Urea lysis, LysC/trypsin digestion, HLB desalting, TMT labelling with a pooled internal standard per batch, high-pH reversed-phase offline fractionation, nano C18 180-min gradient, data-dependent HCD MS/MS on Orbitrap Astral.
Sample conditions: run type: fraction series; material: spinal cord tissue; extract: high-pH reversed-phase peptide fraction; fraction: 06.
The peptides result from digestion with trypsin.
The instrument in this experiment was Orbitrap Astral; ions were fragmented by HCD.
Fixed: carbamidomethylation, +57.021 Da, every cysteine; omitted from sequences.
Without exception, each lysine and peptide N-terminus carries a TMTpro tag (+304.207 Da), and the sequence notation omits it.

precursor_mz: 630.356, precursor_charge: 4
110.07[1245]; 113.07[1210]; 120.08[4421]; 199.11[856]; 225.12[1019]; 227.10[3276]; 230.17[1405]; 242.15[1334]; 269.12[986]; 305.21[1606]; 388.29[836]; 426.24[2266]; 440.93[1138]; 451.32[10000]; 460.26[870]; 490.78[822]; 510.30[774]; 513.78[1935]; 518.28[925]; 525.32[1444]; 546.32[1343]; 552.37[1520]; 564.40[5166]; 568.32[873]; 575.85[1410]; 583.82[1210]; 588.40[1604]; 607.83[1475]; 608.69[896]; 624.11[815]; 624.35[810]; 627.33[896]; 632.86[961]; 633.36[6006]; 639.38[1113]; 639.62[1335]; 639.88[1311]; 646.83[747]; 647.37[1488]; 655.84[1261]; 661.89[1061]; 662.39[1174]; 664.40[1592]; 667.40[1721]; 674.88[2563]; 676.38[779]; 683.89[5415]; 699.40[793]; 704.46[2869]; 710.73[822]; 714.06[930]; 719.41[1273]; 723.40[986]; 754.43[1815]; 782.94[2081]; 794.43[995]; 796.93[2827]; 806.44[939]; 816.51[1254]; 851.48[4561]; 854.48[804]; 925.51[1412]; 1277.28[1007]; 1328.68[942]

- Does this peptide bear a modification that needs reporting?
  Yes. Present: citrullination on R2.

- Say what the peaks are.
  451.32: y1 | 552.37: y2 | 667.40: y3 | 754.43: y4 | 851.48: y5 | 426.24: y5 2+ | 854.48: y14 2+ | 664.40: b3 | 925.51: b5 | 513.78: b6 2+ | 1328.68: b10 | 546.32: b2-NH3 | 647.37: b3-NH3 | 794.43: b4-NH3 | 627.33: b9-H2O 2+ | 655.84: b10-H2O 2+ | 120.08: imm F | 305.21: cleaved tag

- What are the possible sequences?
  TR(+0.98)TFNTSTGGLLLPSDTK (highly likely, 90%)

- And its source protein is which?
  X-ray repair cross-complementing protein 6 (XRCC6, P12956), residues 300 to 317.